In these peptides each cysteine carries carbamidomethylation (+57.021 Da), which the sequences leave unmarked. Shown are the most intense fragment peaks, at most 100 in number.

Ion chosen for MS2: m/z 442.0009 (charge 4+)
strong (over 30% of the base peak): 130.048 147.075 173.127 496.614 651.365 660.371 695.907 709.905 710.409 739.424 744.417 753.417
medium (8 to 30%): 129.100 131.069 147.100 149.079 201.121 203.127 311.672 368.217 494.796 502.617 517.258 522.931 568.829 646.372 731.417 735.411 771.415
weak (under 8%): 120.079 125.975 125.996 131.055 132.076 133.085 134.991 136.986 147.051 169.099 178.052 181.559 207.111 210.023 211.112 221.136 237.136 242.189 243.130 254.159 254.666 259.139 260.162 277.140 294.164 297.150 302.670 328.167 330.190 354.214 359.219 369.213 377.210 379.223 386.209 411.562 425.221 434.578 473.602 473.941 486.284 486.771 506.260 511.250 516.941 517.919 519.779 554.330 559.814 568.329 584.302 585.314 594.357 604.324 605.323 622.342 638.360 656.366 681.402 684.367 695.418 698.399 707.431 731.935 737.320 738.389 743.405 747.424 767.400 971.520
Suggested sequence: HRQLSLPRFPSVSLQ
Confidence: confident
Mods: none | Chemical formula: C79H129N25O21 | Precursor mass error: -2.8 ppm | Intensity explained: 51% | Bond coverage: 9 of 14 | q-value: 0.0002 | Source protein: Proline-rich protein 4 (PRR4, Q16378) | Taxon: Homo sapiens | Observed mass: 1763.974 Da
Annotation: imm. F = 120.079 | y1-NH3 = 130.048 | y1 = 147.075 | y2-NH3 = 243.130 | int(PR) = 254.159 | y2 = 260.162 | b2-NH3 = 277.140 | b2 = 294.164 | b5-H2O^2 = 302.670 | b5^2 = 311.672 | b6^2 = 368.217 | b9^3 = 379.223 | b12^3 = 473.602 | b8-NH3^2 = 486.284 | b8^2 = 494.796 | b13^3 = 502.617 | b9-NH3^2 = 559.814 | b9^2 = 568.329 | b9^2 13C = 568.829 | int(PRFPS) = 585.314 | b5-H2O = 604.324 | b5-NH3 = 605.323 | b5 = 622.342 | b11-H2O^2 = 651.365 | b11^2 = 660.371 | b12^2 = 709.905 | b12^2 13C = 710.409 | b13-H2O^2 = 744.417 | b13^2 = 753.417

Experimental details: Biological source: Homo sapiens. Sample conditions: material: tear fluid; extract: endogenous peptides (10 kDa filtrate). Peptides analyzed as is, no protease digest. Measured on Orbitrap Eclipse (HCD).